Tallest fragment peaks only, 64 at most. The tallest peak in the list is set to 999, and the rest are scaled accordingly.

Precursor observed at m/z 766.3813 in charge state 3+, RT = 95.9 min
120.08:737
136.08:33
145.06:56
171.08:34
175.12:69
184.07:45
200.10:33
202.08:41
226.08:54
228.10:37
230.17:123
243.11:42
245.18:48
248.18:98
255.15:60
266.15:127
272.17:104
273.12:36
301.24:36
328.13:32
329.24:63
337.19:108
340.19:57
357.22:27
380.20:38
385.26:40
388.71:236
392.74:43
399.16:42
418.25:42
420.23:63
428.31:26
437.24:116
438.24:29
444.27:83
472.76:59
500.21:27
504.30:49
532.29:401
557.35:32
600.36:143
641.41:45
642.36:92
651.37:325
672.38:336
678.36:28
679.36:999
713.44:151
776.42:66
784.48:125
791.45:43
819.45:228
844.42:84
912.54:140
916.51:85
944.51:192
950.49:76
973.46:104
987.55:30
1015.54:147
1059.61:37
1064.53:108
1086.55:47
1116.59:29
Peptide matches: {"(tmt)-VDLDFMNFLESDQELPR": "99%"}
Modified residues: a TMT 6/10/11-plex tag on the N-terminus
Molecular formula: C99[13C]4H158N23[15N]O33S
Calculated monoisotopic mass: 2296.1248 Da
Mass error: -1.2 ppm
Intensity explained: 36%
Cleavages seen: 14 of 16
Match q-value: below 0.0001
Observed mass: 2296.122 Da
Stretches of unproven order: S11-D12, Q13-E14
Fragment ions: {"y1": 175.12, "y2": 272.17, "y3": 385.26, "y5": 642.36, "y7": 844.42, "y8": 973.46, "y9": 1086.55, "b1": 329.24, "b2": 444.27, "b3": 557.35, "b4": 672.38, "b5": 819.45, "b6": 950.49, "b7": 1064.53, "y2-NH3": 255.15, "a1": 301.24, "a5": 791.45, "internal ELP": 340.19, "immonium F": 120.08, "intact tag": 230.17}

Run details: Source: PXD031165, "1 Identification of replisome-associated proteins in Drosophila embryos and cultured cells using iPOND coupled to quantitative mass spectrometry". Taxonomy: Drosophila melanogaster. Sample details: extract: iPOND streptavidin pull-down of EdU-labelled nascent chromatin; multiplexed conditions: EdU pulse and thymidine chase replicates. Proteins were proteolysed with trypsin. Tandem mass spectra were obtained by HCD.